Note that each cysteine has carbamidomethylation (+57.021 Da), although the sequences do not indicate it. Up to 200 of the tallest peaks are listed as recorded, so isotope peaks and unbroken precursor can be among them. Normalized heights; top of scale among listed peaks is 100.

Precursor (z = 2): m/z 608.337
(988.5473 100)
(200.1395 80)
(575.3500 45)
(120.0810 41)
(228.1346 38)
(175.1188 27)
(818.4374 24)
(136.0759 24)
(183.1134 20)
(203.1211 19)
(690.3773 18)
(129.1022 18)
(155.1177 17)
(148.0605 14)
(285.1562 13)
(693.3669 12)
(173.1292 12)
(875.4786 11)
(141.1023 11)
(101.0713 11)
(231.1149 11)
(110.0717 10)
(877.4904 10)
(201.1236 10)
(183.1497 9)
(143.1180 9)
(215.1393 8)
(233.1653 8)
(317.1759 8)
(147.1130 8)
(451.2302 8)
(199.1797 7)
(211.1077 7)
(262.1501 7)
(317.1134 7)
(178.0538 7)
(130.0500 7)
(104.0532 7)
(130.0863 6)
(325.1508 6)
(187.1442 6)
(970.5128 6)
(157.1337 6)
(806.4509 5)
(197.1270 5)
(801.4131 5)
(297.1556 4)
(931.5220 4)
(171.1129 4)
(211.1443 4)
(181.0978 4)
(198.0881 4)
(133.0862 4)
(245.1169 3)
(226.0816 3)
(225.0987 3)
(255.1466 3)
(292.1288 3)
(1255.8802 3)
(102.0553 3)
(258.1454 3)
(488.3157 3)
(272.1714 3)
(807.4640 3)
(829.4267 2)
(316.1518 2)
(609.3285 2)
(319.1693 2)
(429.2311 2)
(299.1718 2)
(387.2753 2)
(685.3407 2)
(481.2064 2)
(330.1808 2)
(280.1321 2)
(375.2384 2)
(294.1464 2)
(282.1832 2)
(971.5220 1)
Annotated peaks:
y(9) 988.5473
a(2) 200.1395
y(5) 575.3500
b(2) 228.1346
y(1) 175.1188
y(7) 818.4374
SL-18 internal 183.1134
y(6) 690.3773
b(3) 285.1562
SL-28 internal 173.1292
imm(Q) 101.0713
SL internal 201.1236
IG-28 internal 143.1180
b(2)-17 211.1077
y(2) 262.1501
y(7)-17 801.4131
y(8) 931.5220
IG internal 171.1129
y(4) 488.3157
DSL internal 316.1518
GLQ internal 299.1718
y(3) 375.2384
Possible sequences:
1. NIGLQDSLLSR (confidence 0.99)
Mods: none
Share of listed intensity explained: 53%
Protein's organism: Mus musculus
Measured neutral mass: 1214.659 Da
Peptide ends: one end was not made by the enzyme

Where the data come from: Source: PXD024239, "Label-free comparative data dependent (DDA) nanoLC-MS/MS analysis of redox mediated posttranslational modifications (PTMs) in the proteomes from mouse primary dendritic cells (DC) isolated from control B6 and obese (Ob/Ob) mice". Organism: Mus musculus. Proteolytic enzyme: trypsin. Data were collected on Q Exactive HF.